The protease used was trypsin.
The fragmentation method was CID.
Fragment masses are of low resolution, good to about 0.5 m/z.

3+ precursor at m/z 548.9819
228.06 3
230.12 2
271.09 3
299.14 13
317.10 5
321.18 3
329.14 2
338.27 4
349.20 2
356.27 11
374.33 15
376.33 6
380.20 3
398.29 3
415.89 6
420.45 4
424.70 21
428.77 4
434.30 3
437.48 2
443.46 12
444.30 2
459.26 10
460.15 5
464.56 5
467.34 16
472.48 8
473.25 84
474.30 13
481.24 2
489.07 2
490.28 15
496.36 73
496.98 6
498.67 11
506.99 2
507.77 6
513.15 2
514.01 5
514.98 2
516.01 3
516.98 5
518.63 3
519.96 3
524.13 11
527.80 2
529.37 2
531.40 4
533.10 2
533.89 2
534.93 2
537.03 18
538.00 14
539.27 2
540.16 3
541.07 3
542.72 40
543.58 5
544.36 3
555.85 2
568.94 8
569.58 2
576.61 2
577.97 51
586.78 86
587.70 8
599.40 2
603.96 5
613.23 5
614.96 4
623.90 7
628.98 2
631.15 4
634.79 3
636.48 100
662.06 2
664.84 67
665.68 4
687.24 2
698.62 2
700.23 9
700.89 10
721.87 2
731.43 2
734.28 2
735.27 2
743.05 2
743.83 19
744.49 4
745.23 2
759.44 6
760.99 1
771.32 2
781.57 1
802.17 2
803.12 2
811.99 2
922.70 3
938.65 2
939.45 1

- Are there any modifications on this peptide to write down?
  Yes: a TMT 6/10/11-plex tag on K11 and a TMT 6/10/11-plex tag on K13.

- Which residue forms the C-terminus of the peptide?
  The residue is lysine (K).

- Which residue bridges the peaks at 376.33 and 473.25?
  The step is 96.92; proline (P) has residue mass 97.05 and matches it.

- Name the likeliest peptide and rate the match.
  SASAGPAGESK(tmt)PK(tmt) (0.99)

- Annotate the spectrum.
  y1 376.33; y2 473.25; y5^2 524.13; y8^2 636.48; y9^2 664.84; y10^2 700.89; y11^2 743.83; y11^3 496.36; b5 374.33; b11^2 586.78; b4-18 299.14; b11-18^2 577.97; y2 13C 474.30

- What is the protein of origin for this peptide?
  E3 ubiquitin-protein ligase RNF10 (RNF10, Q8N5U6, Homo sapiens), residues 39 to 51; number of other genes with the same peptide: 1.

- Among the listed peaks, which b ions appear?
  b5 and b11.

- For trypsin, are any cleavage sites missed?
  No site was missed.

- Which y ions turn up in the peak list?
  y1, y2, y5, y8, y9, y10 and y11.